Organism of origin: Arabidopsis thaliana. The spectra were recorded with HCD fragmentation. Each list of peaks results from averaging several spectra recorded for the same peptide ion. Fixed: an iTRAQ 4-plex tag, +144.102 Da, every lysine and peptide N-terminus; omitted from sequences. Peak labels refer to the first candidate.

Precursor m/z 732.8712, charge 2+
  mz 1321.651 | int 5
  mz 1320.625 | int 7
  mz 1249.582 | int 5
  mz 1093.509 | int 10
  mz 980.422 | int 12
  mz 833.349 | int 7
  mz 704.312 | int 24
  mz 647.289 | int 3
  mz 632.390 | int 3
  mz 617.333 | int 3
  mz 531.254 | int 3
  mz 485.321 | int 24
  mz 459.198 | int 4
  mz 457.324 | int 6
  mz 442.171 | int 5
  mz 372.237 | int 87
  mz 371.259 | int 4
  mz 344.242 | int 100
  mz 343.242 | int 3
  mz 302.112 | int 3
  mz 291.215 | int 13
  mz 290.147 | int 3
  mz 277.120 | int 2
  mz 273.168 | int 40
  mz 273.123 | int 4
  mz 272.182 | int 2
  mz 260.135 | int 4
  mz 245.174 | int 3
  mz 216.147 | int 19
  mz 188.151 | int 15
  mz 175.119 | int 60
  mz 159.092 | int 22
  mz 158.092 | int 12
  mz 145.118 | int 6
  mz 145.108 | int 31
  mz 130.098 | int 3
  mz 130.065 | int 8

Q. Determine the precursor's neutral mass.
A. Take the m/z, subtract 1.00728, multiply what remains by 2, and you get 1463.728 Da.

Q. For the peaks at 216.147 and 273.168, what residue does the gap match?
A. Measured gap 57.021 versus residue mass 57.021: a match to glycine (G).

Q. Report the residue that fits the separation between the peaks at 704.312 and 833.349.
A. The observed gap, 129.037, agrees with the residue mass of glutamate (E), 129.043.

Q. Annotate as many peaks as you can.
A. y(1) at 175.119 | y(2) at 290.147 | y(5) at 647.289 | y(6) at 704.312 | y(7) at 833.349 | y(8) at 980.422 | y(9) at 1093.509 | b(1) at 216.147 | b(2) at 273.168 | b(3) at 372.237 | b(4) at 485.321 | b(5) at 632.390 | y(1)-NH3 at 158.092 | y(2)-NH3 at 273.123 | y(3)-NH3 at 459.198 | a(1) at 188.151 | a(2) at 245.174 | a(3) at 344.242 | a(4) at 457.324 | internal FE at 277.120 | internal WD at 302.112 | imm(W) at 159.092 | cleaved tag at 145.108

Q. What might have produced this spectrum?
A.
1) AGVLFEGGNWDR (prob. 99%)